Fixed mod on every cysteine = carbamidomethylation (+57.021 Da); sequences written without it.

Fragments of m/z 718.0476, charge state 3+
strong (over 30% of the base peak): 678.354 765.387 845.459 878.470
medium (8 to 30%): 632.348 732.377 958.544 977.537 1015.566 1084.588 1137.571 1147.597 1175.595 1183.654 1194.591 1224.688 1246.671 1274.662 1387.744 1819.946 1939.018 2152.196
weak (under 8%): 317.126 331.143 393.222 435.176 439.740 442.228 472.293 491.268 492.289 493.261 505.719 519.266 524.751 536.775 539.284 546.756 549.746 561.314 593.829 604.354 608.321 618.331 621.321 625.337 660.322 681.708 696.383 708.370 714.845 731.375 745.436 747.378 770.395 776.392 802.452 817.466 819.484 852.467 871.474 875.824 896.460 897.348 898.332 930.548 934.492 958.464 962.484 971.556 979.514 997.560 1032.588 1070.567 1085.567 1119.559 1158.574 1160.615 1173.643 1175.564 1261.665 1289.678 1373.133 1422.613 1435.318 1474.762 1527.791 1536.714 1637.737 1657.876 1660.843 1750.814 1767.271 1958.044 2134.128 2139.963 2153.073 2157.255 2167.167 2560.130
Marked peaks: y3 at 393.222, y4 at 492.289, y6 at 678.354, y7 at 765.387, y8 at 878.470, y8++ at 439.740, y9 at 977.537, y10 at 1137.571, y11 at 1194.591, y18 at 1939.018, b5 at 561.314, b6 at 618.331, b7 at 732.377, b8 at 845.459, b9 at 958.544, b10 at 1015.566, b11 at 1175.595, b12 at 1274.662, b13 at 1387.744, b16 at 1660.843, y7-H2O at 747.378, y10-H2O at 1119.559, b10-H2O at 997.560, b11-NH3 at 1158.574, a8 at 817.466, a9 at 930.548, a11 at 1147.597, a12 at 1246.671, int(GCV) at 317.126, int(IGC) at 331.143, int(PHLGN) at 519.266, int(PHLGNI) at 632.348
ID: NVPHLGNIIGCVLSADVFAR
Confidence: very strong, 99%
Alternative assignments: n/a
Chemical formula: C95H154N28O27S | Monoisotopic mass: 2151.1259 Da | Mass error: -2.3 ppm | Backbone bonds with an ion: 13 of 19 | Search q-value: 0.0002 | Protein match: Methionine--tRNA ligase, cytoplasmic (Mars1, Q68FL6) | Residues: 279-298 | Organism: Mus musculus | Residues the ladder does not order: N1-V2, P3-L5, A15-D16, F18-R20

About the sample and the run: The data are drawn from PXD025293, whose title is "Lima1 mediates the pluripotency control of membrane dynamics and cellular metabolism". This sample is of Mus musculus origin. Conditions of this sample: treatment: proximity-dependent biotinylation of Lima1 interactors; extract: anti-biotin antibody enrichment of biotinylated peptides. Digestion was done with trypsin. Spectra from timsTOF Pro. Where isotope peaks gave a fragment's charge, it was converted to its singly charged m/z.